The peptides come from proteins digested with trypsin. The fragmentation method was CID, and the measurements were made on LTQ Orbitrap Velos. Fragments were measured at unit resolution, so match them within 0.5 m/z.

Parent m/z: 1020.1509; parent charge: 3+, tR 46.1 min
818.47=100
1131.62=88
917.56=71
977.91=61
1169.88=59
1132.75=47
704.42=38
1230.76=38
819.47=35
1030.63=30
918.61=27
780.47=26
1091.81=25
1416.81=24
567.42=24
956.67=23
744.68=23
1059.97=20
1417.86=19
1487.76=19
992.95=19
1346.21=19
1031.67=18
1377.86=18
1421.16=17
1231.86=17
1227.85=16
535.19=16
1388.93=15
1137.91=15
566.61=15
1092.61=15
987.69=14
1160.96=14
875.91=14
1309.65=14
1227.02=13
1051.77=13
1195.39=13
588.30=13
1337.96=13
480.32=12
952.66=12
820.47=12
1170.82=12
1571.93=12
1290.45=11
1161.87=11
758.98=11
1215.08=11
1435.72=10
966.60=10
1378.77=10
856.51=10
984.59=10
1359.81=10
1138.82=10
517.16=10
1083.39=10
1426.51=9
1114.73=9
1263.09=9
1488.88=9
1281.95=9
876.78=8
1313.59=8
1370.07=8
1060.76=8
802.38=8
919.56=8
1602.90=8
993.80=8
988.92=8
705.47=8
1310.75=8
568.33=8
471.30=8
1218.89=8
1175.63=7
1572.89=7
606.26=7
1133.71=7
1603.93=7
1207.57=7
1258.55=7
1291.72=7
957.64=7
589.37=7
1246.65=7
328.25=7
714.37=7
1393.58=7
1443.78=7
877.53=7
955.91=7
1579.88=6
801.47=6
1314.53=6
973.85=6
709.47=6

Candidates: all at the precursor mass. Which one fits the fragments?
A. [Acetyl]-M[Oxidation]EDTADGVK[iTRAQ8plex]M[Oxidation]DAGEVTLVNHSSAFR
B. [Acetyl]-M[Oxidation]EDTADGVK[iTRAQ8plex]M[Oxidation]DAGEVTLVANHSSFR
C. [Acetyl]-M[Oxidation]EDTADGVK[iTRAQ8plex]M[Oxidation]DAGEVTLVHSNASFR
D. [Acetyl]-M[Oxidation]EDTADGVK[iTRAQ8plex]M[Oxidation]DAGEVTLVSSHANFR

A fits best.

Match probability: 99%
Fragment annotation:
480.32	y4
567.42	y5
704.42	y6
818.47	y7
917.56	y8
1030.63	y9
1131.62	y10
566.61	y10 2+
1230.76	y11
1359.81	y12
1416.81	y13
1487.76	y14
744.68	y14 2+
1602.90	y15
1091.81	y17 2+
1169.88	y19 2+
780.47	y19 3+
606.26	b5
877.53	b8
1309.65	b9
1246.65	b20 2+
1290.45	b21 2+
801.47	y7-NH3
517.16	b4-H2O
588.30	b5-H2O
1291.72	b9-H2O
535.19	b4 or y15 3+
875.91	y22 3+ or y16 2+
568.33	y5 13C
705.47	y6 13C
819.47	y7 13C
918.61	y8 13C
1031.67	y9 13C
1132.75	y10 13C
1231.86	y11 13C
1310.75	b9 13C
1417.86	y13 13C
1488.88	y14 13C
1603.93	y15 13C